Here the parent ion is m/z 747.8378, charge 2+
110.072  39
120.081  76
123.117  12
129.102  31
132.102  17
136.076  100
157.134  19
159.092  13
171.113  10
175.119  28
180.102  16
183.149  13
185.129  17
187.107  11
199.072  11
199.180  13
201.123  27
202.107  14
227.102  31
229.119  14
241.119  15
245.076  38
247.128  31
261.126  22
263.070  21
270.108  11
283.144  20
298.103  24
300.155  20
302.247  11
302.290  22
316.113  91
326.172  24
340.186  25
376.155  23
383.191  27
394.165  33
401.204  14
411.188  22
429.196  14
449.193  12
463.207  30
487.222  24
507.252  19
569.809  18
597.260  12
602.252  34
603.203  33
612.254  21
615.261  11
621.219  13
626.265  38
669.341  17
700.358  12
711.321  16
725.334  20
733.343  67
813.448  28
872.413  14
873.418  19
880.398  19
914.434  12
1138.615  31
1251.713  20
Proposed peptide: EDAIADFPELM(ox)DL (99%)
Modifications: oxidation on M11
Formula: C65H99N13O25S
Monoisotopic mass: 1493.6596 Da
Share of listed intensity explained: 41%
Source protein: Uncharacterized protein (Esi_0012_0182, D8LDM2)
Location: 398-410
Precursor neutral mass: 1493.661 Da
Stretches of unproven order: E1-D2, A5-D6, P8-E9
Identified fragments: 120.081 is imm(F) | 132.102 is y1 | 229.119 is y2-H2O | 245.076 is b2 | 247.128 is y2 | 298.103 is b3-H2O | 300.155 is DAI internal | 316.113 is b3 | 340.186 is PEL internal | 376.155 is y3-H2O | 394.165 is y3 | 401.204 is a4 | 411.188 is b4-H2O | 429.196 is b4 | 487.222 is PELM(ox) internal | 507.252 is y4 | 597.260 is b6-H2O | 602.252 is PELM(ox)D internal | 615.261 is b6 | 669.341 is y6-CH4SO | 733.343 is y6 | 880.398 is y7

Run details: The sample was prepared from Ectocarpus siliculosus. Conditions of this sample: strain: Ec32; material: histones from isolated nuclei; extract: acid-extracted histones, SDS-PAGE gel band, protease digest. Digestion: trypsin. Mass spectrometer: Q Exactive HF-X. Fragmentation method: HCD.